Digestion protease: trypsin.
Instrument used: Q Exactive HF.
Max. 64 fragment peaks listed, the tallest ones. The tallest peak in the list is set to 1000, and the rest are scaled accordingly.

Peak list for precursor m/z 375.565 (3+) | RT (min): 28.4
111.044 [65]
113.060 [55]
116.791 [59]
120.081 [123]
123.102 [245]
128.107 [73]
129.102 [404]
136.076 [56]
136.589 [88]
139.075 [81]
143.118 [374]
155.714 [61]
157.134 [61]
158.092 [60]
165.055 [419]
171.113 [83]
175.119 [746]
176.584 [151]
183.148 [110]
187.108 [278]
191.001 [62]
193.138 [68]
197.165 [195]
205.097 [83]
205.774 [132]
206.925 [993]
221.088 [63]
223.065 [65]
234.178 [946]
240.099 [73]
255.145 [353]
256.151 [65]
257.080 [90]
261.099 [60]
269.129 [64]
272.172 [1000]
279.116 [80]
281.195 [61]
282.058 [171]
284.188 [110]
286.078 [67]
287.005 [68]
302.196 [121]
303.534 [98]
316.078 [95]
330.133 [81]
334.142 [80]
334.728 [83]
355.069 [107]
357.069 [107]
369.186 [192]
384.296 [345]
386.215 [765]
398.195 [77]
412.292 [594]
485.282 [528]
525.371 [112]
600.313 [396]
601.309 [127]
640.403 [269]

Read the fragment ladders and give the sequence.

Precursor m/z = 375.565, charge = 3+, neutral mass = 1123.673 Da.

Series: y; read from: C-terminus; start: water plus a proton (19.018):
y1 175.119: +156.101 = R
y2 272.172: +97.053 = P
y3 386.215: +114.043 = N
y4 485.282: +99.067 = V
y5 600.313: +115.031 = D
The gap from the last y ion to the whole peptide (MH+) is 524.37, which corresponds to a gap (residues unknown)

Take a proton (1.007) as the start and read the b series from the N-terminus:
b? 412.292: +411.285 = a gap (residues unknown)
b? 525.371: +113.079 = L/I
b? 640.403: +115.032 = D

That gives (411.285 Da)LDVNPR; these steps do not settle the rest. Any L could be I.

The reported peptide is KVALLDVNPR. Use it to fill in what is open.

411.285 Da is KVAL, whose residues add up to 411.285.
Whole peptide: calculated 1123.671 Da, measured 1123.673.

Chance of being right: 0.99
Interpreted peaks: 175.12 y1, 272.17 y2, 136.59 y2++, 386.22 y3, 485.28 y4, 600.31 y5, 412.29 b4, 525.37 b5, 640.40 b6, 158.09 y1-NH3, 255.15 y2-NH3, 369.19 y3-NH3, 281.20 b3-H2O, 384.30 a4, 143.12 int VA-CO, 171.11 int VA